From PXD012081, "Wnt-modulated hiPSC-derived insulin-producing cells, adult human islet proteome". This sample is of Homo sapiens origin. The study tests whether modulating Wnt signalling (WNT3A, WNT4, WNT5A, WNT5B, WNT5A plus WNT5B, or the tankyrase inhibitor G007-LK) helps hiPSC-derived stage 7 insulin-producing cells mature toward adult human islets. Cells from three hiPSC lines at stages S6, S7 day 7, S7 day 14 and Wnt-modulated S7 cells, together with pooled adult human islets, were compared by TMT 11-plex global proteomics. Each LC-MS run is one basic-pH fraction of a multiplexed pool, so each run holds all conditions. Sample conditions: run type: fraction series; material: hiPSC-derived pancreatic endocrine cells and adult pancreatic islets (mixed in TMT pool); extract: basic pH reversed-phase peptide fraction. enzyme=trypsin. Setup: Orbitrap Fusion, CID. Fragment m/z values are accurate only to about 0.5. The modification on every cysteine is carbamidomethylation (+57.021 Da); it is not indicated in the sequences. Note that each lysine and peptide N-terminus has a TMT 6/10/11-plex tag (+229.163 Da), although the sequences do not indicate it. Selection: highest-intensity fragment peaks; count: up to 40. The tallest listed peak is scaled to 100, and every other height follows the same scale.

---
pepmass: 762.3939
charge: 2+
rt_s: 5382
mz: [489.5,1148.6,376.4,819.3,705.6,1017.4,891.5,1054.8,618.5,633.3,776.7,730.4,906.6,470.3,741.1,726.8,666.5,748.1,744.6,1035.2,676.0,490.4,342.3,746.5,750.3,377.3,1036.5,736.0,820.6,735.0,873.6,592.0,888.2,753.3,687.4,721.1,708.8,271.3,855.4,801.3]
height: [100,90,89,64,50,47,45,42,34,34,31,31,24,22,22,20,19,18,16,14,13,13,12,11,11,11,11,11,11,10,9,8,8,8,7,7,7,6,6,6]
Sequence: EESEDSLEK
Estimated confidence: medium, 75%
Alternative assignments: EESEDSELK, very low, 20%
What each peak is (first sequence): 376.4 -> y1 | 618.5 -> y3 | 705.6 -> y4 | 820.6 -> y5 | 1036.5 -> y7 | 819.3 -> b5 | 906.6 -> b6 | 1148.6 -> b8 | 470.3 -> b2-H2O | 801.3 -> b5-H2O | 753.3 -> precursor-H2O++ | 377.3 -> y1 13C